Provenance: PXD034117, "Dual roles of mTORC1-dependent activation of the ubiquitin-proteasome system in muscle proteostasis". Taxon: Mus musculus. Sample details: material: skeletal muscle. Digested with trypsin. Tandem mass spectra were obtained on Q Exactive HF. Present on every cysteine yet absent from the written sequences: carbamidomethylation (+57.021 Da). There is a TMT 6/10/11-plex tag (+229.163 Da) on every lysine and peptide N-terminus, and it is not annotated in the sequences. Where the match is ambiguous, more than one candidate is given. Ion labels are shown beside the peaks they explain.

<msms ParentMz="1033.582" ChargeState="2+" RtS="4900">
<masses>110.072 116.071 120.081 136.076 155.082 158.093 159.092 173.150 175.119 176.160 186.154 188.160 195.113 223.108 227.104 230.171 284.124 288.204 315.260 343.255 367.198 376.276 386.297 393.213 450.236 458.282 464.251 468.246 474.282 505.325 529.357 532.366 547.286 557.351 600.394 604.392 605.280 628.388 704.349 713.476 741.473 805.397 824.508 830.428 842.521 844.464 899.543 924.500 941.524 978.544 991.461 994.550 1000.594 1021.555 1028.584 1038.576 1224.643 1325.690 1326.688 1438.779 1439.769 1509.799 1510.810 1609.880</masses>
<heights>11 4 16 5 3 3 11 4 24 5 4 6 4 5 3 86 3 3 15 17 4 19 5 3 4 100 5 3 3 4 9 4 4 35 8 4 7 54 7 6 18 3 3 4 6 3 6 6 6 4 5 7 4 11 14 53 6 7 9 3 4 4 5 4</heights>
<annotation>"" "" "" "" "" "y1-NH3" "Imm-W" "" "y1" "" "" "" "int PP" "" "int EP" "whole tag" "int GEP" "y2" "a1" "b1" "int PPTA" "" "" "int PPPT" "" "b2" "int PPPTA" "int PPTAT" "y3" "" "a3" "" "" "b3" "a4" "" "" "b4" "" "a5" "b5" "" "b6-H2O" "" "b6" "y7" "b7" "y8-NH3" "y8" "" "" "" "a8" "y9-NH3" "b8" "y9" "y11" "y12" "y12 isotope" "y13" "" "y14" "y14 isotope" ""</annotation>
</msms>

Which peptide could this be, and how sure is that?
LDVAITGEPPPTATWLR
How sure: confident, 99%

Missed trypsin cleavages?
Missed sites: 0.